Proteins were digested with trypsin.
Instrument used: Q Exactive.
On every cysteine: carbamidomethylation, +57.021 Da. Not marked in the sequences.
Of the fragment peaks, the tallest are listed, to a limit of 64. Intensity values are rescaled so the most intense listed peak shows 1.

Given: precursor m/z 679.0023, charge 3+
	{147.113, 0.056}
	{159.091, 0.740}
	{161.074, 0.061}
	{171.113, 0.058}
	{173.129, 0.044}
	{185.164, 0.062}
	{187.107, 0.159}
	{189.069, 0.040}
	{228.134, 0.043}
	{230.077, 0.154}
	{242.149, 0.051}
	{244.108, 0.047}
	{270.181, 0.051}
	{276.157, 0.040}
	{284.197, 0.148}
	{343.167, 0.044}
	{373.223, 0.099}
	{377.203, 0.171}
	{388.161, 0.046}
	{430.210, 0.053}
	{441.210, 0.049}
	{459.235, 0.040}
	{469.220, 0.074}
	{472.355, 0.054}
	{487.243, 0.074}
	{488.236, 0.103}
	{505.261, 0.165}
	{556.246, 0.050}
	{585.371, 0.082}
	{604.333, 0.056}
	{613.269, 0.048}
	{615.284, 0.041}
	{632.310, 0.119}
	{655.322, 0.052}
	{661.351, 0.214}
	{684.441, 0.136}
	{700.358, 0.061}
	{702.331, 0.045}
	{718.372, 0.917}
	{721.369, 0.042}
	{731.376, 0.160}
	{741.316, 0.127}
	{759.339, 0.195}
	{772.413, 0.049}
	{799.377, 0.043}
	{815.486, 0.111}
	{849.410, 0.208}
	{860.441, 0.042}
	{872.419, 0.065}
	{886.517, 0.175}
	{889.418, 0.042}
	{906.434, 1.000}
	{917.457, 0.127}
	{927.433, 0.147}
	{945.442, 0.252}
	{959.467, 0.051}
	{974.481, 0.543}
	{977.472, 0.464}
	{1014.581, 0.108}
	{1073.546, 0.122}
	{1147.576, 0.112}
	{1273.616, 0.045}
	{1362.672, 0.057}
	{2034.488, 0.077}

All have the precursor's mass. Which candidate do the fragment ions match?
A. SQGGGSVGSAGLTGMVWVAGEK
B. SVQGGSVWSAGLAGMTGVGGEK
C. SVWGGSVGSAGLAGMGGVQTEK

SVWGGSVGSAGLAGMGGVQTEK, candidate C.

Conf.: very high, 99%
Ion assignments: y1 147.113, immonium W 159.091, int(GM-CO) 161.074, b2 187.107, int(GM) 189.069, int(VQ) 228.134, int(AGL) 242.149, int(WG) 244.108, y2 276.157, y3 377.203, int(WGGS) 388.161, b4 430.210, b5-H2O 469.220, y4-NH3 488.236, y4 505.261, b6-H2O 556.246, y5 604.333, b7-H2O 655.322, y6 661.351, y7-H2O 700.358, y7 718.372, y16^2 731.376, b9-H2O 799.377, y8 849.410, y9-NH3 889.418, y9 906.434, b11-H2O 927.433, b11 945.442, y10-H2O 959.467, y21^2 974.481, y10 977.472, y12 1147.576, y15 1362.672
Further peaks fit a co-eluting peptide: LGLVGWVQNTNR [z=2] - b2 171.113, b3 284.197, y5 632.310, y7 917.457, y9 1073.546